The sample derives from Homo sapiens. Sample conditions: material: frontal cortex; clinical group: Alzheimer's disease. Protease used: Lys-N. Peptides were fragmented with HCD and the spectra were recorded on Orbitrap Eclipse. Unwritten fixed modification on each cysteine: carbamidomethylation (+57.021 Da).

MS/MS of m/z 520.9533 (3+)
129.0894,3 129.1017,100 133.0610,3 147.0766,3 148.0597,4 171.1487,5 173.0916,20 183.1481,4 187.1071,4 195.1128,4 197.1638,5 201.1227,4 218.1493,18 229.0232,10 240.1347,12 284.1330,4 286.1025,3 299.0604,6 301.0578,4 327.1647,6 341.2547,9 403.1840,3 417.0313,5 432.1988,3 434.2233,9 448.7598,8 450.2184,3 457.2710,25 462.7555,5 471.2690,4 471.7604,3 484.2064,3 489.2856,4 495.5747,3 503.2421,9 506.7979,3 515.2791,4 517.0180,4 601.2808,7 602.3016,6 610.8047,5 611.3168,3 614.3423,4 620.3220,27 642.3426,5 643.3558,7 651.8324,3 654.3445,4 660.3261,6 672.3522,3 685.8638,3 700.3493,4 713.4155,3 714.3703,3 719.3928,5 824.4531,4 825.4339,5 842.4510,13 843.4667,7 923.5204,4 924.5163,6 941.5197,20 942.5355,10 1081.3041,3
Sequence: KLVKEDEVVSSEKA
Confidence: firm
Mass error: -1.7 ppm | Share of listed intensity explained: 35% | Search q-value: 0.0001 | From protein: Reticulon-4 (RTN4, Q9NQC3) | Precursor neutral mass: 1559.838 Da | Residues the ladder does not order: K1-L2, K4-D6, V9-S10, S11-E12, K13-A14
Fragment ions:
y2 218.1493
y4 434.2233
y6 620.3220
y7 719.3928
y11^2+ 610.8047
y12^2+ 660.3261
b3 341.2547
b6 713.4155
b7 842.4510
b8 941.5197
b8^2+ 471.2690
b12^2+ 672.3522
y2-NH3 201.1227
y5-H2O 503.2421
y11-NH3^2+ 602.3016
y12-NH3^2+ 651.8324
b7-H2O 824.4531
b7-NH3 825.4339
b8-H2O 923.5204
b8-NH3 924.5163
b8-NH3^2+ 462.7555
precursor-NH3^3+ 515.2791
internal VSSE 403.1840